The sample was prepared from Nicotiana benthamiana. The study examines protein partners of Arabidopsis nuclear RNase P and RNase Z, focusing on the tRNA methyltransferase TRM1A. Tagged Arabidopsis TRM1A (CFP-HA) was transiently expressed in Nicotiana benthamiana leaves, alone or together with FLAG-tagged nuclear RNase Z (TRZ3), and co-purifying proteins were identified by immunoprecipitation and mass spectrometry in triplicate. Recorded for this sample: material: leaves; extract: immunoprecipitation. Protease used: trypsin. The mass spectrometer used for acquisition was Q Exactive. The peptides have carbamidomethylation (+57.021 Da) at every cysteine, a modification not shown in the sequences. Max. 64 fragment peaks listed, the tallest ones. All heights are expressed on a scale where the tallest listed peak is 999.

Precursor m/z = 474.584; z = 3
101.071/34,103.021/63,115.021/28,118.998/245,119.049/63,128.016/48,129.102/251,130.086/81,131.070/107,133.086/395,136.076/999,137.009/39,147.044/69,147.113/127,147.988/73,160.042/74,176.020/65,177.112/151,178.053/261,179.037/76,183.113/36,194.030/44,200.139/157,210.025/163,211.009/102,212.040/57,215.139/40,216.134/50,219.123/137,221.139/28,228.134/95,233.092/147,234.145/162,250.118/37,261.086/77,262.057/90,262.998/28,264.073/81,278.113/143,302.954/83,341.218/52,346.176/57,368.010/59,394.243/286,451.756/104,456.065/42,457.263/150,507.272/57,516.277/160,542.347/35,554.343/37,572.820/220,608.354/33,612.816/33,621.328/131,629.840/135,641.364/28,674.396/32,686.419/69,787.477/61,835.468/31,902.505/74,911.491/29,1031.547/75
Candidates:
- YNIEDIRQGVSK (confidence 0.99)
Modifications: none
Calculated mass: 1420.7310 Da
Intensity explained: 51%
Backbone bonds with an ion: 8 of 11
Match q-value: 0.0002
Observed mass: 1420.730 Da
Peak assignments:
imm Q	101.071
y1-H2O+	129.102
y1-NH3+	130.086
imm Y	136.076
y1+	147.113
internal NI-CO	200.139
y2-H2O+	216.134
internal NI	228.134
y2+	234.145
a2+	250.118
b2-NH3+	261.086
b2+	278.113
y7++	394.243
y8++	451.756
y9-H2O++	507.272
y9++	516.277
y10++	572.820
y11-NH3++	621.328
y11++	629.840
y6+	674.396
y7+	787.477
y8+	902.505
y9+	1031.547